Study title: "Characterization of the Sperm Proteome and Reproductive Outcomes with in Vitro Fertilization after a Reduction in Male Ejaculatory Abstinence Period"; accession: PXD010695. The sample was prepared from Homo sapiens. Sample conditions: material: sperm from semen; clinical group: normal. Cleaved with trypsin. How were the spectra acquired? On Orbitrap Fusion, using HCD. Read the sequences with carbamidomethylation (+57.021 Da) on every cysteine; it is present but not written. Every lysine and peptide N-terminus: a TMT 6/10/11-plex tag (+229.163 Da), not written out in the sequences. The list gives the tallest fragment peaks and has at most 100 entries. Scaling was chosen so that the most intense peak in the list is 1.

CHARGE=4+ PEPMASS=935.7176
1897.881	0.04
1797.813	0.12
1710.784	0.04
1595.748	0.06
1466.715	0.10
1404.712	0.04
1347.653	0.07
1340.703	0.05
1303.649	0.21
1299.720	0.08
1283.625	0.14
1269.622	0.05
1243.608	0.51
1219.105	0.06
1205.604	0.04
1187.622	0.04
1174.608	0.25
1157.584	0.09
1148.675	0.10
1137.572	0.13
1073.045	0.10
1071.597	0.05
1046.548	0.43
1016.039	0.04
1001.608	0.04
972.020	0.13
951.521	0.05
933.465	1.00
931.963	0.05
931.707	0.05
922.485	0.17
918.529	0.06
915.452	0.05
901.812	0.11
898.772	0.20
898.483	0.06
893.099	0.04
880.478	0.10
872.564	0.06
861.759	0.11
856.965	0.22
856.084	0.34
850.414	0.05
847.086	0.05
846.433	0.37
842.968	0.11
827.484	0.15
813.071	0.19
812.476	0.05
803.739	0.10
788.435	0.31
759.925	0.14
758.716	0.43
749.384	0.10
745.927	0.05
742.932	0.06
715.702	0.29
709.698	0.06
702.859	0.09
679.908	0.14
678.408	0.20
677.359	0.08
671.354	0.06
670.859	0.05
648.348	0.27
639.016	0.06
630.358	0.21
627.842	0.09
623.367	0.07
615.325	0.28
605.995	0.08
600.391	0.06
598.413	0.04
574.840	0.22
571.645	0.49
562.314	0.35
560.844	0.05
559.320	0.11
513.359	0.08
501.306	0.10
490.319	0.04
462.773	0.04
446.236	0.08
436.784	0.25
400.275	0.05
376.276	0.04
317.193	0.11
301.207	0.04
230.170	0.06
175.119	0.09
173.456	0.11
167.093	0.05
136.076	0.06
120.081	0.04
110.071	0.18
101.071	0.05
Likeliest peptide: AKVDEFPLCGHMVSDEYEQLSSEALEAAR
Confidence: confident, 99%
Mods: only the fixed ones
Error: +3.7 ppm
Cleavages seen: 24 of 28
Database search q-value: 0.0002
Protein: Large ribosomal subunit protein uL16 (RPL10, P27635)
Measured neutral mass: 3738.841 Da
Peak labels: imm(Q) = 101.07, imm(H) = 110.07, imm(F) = 120.08, imm(Y) = 136.08, y1 = 175.12, whole tag = 230.17, b1 = 301.21, y3 = 317.19, b4 2+ = 436.78, y4 = 446.24, b5 2+ = 501.31, y5 = 559.32, b11 3+ = 571.65, b6 2+ = 574.84, b12 3+ = 615.33, b7 2+ = 623.37, y6 = 630.36, b13 3+ = 648.35, b14 3+ = 677.36, b8 2+ = 679.91, b15 3+ = 715.70, b16 3+ = 758.72, b9 2+ = 759.93, b10 2+ = 788.44, b17 3+ = 813.07, y8 = 846.43, b18 3+ = 856.08, b11 2+ = 856.97, b4 = 872.56, b19 3+ = 898.77, y9-H2O = 915.45, b12 2+ = 922.49, y9 = 933.47, b13 2+ = 972.02, b5 = 1001.61, y10 = 1046.55, b15 2+ = 1073.05, b16 2+ = 1137.57, b6 = 1148.68, y11-NH3 = 1157.58, y11 = 1174.61, b17 2+ = 1219.11, b18 2+ = 1283.63, y12 = 1303.65, b19 2+ = 1347.65, y13 = 1466.72, y14 = 1595.75, y15 = 1710.78, y16 = 1797.81